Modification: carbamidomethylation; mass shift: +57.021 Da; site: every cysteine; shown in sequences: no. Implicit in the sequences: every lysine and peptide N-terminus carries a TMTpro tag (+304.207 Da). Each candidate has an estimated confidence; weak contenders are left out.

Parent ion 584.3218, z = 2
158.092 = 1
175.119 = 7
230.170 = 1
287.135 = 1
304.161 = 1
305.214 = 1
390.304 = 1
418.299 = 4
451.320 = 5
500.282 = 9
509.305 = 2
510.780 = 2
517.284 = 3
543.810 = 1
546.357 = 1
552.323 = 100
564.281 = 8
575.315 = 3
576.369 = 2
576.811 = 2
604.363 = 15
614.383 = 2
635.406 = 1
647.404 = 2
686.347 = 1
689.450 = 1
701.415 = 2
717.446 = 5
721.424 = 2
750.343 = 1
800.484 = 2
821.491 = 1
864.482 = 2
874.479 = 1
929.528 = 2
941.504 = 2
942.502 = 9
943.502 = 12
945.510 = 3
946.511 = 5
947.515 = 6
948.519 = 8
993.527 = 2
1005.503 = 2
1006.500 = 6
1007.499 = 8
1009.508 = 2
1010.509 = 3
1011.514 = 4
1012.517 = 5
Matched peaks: 175.119 [y1 +R] | 304.161 [y2 +E] | 564.281 [y4 +LM(+15.99)] | 750.343 [y6 +AD] | 418.299 [b1 +L] | 604.363 [b3 +AD] | 717.446 [b4 +L] | 864.482 [b5 +M(+15.99)] | 993.527 [b6 +E] | 158.092 [y1-NH3] | 287.135 [y2-NH3] | 500.282 [y4-CH4SO] | 686.347 [y6-CH4SO] | 800.484 [b5-CH4SO] | 929.528 [b6-CH4SO] | 390.304 [a1] | 576.369 [a3] | 689.450 [a4] | 552.323 [precursor-CH4SO²⁺] | 575.315 [precursor-H2O²⁺] | 305.214 [whole tag]
Hits:
  LADLM(+15.99)ER: 0.99
Theoretical neutral mass: 1166.6290 Da; Error: +0.0 ppm; Intensity explained: 62%; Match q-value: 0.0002; Observed mass: 1166.629 Da; Order not shown by the fragments: A2-D3

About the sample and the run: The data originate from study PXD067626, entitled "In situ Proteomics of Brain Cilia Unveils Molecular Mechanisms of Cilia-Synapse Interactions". The biological source of the sample is Mus musculus. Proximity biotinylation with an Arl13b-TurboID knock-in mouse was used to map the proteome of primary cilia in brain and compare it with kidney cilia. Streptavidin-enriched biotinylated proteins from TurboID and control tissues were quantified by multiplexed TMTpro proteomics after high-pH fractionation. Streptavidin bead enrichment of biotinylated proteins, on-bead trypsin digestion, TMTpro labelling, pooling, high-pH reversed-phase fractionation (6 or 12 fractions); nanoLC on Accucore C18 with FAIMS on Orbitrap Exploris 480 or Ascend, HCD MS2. Conditions of this sample: extract: streptavidin-enriched biotinylated proteins; fraction: fraction 5. The digest was prepared with trypsin. The fragmentation method was HCD.